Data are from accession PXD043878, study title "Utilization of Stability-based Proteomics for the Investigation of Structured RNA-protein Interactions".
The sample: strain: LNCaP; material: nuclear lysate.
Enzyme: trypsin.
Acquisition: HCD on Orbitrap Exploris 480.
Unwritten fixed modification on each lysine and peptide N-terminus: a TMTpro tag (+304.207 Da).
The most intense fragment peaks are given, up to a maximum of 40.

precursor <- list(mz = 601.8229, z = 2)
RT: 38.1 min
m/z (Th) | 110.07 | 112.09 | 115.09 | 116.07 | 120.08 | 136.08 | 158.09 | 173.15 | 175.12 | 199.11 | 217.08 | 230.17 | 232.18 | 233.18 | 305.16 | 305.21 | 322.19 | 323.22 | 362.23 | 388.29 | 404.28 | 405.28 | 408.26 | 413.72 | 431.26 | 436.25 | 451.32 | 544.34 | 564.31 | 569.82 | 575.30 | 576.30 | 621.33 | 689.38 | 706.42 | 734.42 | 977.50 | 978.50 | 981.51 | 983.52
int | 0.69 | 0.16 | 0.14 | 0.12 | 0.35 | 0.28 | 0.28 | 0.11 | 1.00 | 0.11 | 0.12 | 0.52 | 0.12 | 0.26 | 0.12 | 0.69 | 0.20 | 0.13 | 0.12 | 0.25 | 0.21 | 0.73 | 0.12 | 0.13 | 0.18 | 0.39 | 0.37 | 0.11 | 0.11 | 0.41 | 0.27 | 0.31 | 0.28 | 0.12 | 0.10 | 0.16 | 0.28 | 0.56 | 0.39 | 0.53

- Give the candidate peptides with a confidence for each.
  #1 MQGLM(ox)FR	secure

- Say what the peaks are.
  175.12 is y1, 305.21 is tag ion, 569.82 is parent-CH4SO(2+), 436.25 is b1, 120.08 is imm F, 158.09 is y1-NH3, 621.33 is b3, 322.19 is y2, 734.42 is b4, 112.09 is imm R-NH3, 305.16 is y2-NH3, 408.26 is a1, 564.31 is b2, 706.42 is a4

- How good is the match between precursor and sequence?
  m/z calculated: 601.8209. Resulting error: +3.3 ppm.

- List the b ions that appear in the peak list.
  b1, b2, b3 and b4.

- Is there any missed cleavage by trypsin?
  There are none.